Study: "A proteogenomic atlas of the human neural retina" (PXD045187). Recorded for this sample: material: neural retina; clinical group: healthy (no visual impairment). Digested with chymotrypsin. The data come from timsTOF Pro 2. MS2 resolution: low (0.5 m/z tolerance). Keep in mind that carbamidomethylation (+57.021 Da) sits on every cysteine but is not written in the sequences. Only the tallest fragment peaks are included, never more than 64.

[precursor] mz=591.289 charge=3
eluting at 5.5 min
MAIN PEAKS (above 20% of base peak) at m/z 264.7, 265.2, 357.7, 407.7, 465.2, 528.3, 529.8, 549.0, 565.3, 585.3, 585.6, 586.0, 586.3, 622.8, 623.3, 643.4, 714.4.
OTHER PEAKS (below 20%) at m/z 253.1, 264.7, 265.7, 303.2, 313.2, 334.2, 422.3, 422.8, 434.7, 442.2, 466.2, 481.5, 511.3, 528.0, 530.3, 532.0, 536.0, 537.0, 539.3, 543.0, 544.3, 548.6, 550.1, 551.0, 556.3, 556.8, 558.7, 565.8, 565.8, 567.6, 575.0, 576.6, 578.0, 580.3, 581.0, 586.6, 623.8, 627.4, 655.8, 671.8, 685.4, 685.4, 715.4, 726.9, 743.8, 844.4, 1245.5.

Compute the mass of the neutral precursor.
It is 1770.845 Da, since (m/z − 1.00728) × 3 gives that value.

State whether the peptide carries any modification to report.
No, none.

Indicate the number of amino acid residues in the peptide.
Number of residues: 15.

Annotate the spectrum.
264.7 = y4++ | 303.2 = y2 | 357.7 = y6++ | 407.7 = b7++ | 422.3 = y7++ | 465.2 = b8++ | 511.3 = y4-NH3 | 528.3 = y4 | 529.8 = b9++ | 539.3 = b5-NH3 | 544.3 = y9++ | 556.3 = b5 | 565.3 = b10++ | 585.6 = p-H2O+++ | 622.8 = b11++ | 643.4 = y5 | 685.4 = b6 | 714.4 = y6 | 715.4 = y6 isotope

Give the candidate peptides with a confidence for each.
KRAAEEEDEADPKRQ
Est. probability: 0.99

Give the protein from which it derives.
Parathymosin (PTMS, P20962), residues 80 to 94.

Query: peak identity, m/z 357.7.
The peak at m/z 357.7 belongs to y6++, i.e. the last 6 residues (ADPKRQ), charge 2+.

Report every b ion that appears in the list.
b5, b6, b7, b8, b9, b10 and b11.

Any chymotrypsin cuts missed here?
Missed cleavages: none.